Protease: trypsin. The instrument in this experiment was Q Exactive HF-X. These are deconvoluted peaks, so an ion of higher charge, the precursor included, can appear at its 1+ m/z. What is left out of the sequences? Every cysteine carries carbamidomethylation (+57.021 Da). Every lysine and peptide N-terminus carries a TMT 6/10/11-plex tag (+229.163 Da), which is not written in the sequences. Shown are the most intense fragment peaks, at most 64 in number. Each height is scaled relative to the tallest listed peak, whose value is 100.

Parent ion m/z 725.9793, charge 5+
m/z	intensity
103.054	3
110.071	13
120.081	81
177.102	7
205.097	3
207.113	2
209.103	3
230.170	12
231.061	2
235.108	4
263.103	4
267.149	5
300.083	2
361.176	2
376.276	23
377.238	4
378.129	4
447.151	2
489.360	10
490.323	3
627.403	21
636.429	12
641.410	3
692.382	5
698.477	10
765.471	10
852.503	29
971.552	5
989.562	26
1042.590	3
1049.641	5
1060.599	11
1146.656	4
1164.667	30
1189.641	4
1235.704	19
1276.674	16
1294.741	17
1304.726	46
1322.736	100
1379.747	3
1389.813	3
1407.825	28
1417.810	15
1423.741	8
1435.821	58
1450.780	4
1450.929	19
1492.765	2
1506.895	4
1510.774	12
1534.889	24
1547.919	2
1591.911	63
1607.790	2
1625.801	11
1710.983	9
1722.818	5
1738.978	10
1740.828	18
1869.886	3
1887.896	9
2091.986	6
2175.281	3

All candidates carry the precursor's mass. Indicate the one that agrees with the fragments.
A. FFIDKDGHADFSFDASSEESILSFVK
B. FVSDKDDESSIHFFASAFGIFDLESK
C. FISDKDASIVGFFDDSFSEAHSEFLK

Option C.

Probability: 99%
Assignments: imm H = 110.071, imm F = 120.081, GF-CO internal = 177.102, GF internal = 205.097, SF-CO internal = 207.113, AH internal = 209.103, whole tag = 230.170, DD internal = 231.061, SF internal = 235.108, FD internal = 263.103, y1 = 376.276, b1 = 377.238, FDD internal = 378.129, y2 = 489.360, b2 = 490.323, y3 = 636.429, b4 = 692.382, y4 = 765.471, y5 = 852.503, y6-H2O = 971.552, y6 = 989.562, y7-H2O = 1042.590, b5 = 1049.641, y7 = 1060.599, b6-H2O = 1146.656, b6 = 1164.667, y8 = 1189.641, b7 = 1235.704, y9 = 1276.674, a8 = 1294.741, b8-H2O = 1304.726, b8 = 1322.736, a9 = 1407.825, b9-H2O = 1417.810, y10 = 1423.741, b9 = 1435.821, y11-H2O = 1492.765, a10 = 1506.895, y11 = 1510.774, b10 = 1534.889, b11 = 1591.911, y12-H2O = 1607.790, y12 = 1625.801, a12 = 1710.983, y13-H2O = 1722.818, b12 = 1738.978, y13 = 1740.828, y14-H2O = 1869.886, y14 = 1887.896, y16 = 2091.986